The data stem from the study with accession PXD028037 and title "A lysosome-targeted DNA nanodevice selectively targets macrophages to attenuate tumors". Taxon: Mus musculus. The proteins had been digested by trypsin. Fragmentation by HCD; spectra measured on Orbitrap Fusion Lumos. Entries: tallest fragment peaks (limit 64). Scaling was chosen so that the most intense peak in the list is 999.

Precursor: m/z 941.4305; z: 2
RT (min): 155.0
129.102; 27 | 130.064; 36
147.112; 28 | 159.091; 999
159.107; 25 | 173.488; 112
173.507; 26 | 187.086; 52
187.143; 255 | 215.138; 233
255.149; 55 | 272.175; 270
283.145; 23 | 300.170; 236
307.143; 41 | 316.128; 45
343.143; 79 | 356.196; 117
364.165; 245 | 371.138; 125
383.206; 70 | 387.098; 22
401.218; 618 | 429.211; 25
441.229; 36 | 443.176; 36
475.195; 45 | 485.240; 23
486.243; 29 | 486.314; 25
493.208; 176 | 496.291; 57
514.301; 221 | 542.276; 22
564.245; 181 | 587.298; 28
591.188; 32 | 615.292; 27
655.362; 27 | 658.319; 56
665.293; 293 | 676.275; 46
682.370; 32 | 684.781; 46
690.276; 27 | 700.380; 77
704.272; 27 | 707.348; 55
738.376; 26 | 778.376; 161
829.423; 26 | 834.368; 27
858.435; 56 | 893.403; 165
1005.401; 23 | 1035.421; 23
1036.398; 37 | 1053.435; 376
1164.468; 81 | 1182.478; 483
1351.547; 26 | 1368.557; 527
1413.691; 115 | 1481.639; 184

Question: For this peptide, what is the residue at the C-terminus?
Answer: Lysine (K).

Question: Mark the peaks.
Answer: y1 +K = 147.112 | y2 +C[Carbamidomethyl] = 307.143 | y3 +G = 364.165 | y4 +E = 493.208 | y5 +A = 564.245 | y6 +T = 665.293 | y7 +I = 778.376 | y8 +D = 893.403 | y9 +C[Carbamidomethyl] = 1053.435 | y10 +E = 1182.478 | y11 +W = 1368.557 | y11++ = 684.781 | y12 +L = 1481.639 | y13++ +W = 834.368 | b2 +TL = 215.138 | b3 +W = 401.218 | b4 +L = 514.301 | b5 +W = 700.380 | b6 +E = 829.423 | y1-H2O = 129.102 | y4-H2O = 475.195 | y9-H2O = 1035.421 | y9-NH3 = 1036.398 | y10-H2O = 1164.468 | b3-H2O = 383.206 | b4-H2O = 496.291 | b5-H2O = 682.370 | a2 = 187.143 | int(LW-CO) = 272.175 | int(LW) = 300.170 | int(WE) = 316.128 | int(LWE) = 429.211 | int(WEC[Carbamidomethyl]D) = 591.188 | int(WLWE) = 615.292 | imm W = 159.091

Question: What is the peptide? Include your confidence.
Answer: TLWLWEC[Carbamidomethyl]DITAEGC[Carbamidomethyl]K
ID confidence: 99%
Other candidates: none close

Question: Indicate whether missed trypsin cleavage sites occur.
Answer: Zero.

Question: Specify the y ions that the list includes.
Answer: y1, y2, y3, y4, y5, y6, y7, y8, y9, y10, y11, y12 and y13.

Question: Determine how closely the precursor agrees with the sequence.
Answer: The calculated m/z comes out at 941.4291, for an error of +1.5 ppm.

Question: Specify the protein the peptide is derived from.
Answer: Ribonuclease inhibitor (Rnh1, Q91VI7), residues 255 to 269.